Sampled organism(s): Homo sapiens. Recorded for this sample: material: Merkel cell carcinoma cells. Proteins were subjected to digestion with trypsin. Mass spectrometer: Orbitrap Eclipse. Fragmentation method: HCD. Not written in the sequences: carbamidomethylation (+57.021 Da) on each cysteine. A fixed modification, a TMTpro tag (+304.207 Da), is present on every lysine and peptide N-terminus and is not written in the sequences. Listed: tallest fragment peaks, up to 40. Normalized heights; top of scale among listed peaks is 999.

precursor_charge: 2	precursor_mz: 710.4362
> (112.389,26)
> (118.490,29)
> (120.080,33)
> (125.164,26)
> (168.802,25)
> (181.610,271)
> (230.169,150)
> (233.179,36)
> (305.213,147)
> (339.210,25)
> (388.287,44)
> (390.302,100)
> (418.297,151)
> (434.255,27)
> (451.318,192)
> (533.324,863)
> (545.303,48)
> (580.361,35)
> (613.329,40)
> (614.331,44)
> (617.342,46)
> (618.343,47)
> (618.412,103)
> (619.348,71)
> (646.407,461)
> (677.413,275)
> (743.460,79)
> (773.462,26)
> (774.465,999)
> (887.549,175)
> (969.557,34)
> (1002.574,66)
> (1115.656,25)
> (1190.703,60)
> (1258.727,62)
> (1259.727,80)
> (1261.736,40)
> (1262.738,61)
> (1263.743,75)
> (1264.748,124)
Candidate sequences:
1. LDLPPEK (almost certain, 99%)
Modified residues: only the fixed ones | Monoisotopic mass: 1418.8630 Da | Precursor error: -3.6 ppm | Source protein: Bromodomain-containing protein 7 (BRD7, Q9NPI1) | Protein positions: 113-119 | Precursor neutral mass: 1418.858 Da
Ion assignments:
> (112.389,26) = n/a
> (118.490,29) = n/a
> (120.080,33) = n/a
> (125.164,26) = n/a
> (168.802,25) = n/a
> (181.610,271) = n/a
> (230.169,150) = n/a
> (233.179,36) = n/a
> (305.213,147) = tag ion
> (339.210,25) = n/a
> (388.287,44) = n/a
> (390.302,100) = a1+
> (418.297,151) = b1+
> (434.255,27) = n/a
> (451.318,192) = y1+
> (533.324,863) = b2+
> (545.303,48) = n/a
> (580.361,35) = y2+
> (613.329,40) = n/a
> (614.331,44) = n/a
> (617.342,46) = n/a
> (618.343,47) = n/a
> (618.412,103) = a3+
> (619.348,71) = n/a
> (646.407,461) = b3+
> (677.413,275) = y3+
> (743.460,79) = b4+
> (773.462,26) = n/a
> (774.465,999) = y4+
> (887.549,175) = y5+
> (969.557,34) = b6+
> (1002.574,66) = y6+
> (1115.656,25) = n/a
> (1190.703,60) = n/a
> (1258.727,62) = n/a
> (1259.727,80) = n/a
> (1261.736,40) = n/a
> (1262.738,61) = n/a
> (1263.743,75) = n/a
> (1264.748,124) = n/a